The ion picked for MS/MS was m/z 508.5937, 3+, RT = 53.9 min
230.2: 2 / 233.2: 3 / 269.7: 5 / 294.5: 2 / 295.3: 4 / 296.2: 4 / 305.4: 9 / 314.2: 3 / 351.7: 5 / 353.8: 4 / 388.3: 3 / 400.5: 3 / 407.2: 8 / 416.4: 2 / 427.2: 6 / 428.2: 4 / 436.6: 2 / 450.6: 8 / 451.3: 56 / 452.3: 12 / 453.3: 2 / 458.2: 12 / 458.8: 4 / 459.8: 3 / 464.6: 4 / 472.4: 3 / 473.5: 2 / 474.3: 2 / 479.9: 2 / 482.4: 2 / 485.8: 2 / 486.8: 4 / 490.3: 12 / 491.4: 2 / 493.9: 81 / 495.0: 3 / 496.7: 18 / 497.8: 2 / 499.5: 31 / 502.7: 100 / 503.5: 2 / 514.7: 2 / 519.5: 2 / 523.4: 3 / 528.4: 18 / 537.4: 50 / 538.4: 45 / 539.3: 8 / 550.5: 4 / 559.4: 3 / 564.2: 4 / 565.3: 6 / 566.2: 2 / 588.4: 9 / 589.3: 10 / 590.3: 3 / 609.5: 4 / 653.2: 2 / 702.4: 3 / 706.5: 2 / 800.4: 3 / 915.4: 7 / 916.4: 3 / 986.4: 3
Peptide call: AHVVPC(+45.99)FDASK(+304.21)
Probability correct: 0.98
Theoretical neutral mass: 1522.7597 Da | Precursor mass error: -0.3 ppm | Matched intensity: 59% | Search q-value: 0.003 | Observed mass: 1522.759 Da | Stretches of unproven order: A1-V4, P5-C6
Marked peaks: 451.3 is y1; 609.5 is y3; 305.4 is y3++; 559.4 is y7++; 407.2 is b4; 653.2 is b6; 800.4 is b7; 915.4 is b8; 458.2 is b8++; 986.4 is b9; 493.9 is b9++; 537.4 is b10++; 528.4 is b10-H2O++; 502.7 is prec-H2O+++; 452.3 is y1 13C; 916.4 is b8 13C

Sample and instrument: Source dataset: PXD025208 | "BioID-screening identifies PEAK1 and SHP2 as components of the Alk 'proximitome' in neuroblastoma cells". In terms of species, the sample is from Homo sapiens. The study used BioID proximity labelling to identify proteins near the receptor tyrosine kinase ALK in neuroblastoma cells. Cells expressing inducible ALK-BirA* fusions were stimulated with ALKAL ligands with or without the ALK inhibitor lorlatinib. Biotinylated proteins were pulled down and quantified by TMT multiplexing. Sample conditions: strain: neuroblastoma cell line expressing inducible ALK-BirA*; material: cells; extract: streptavidin pull-down of biotinylated proteins. The peptides come from proteins digested with trypsin. Instrument: Orbitrap Fusion Lumos, CID. Fragment masses are of low resolution, good to about 0.5 m/z.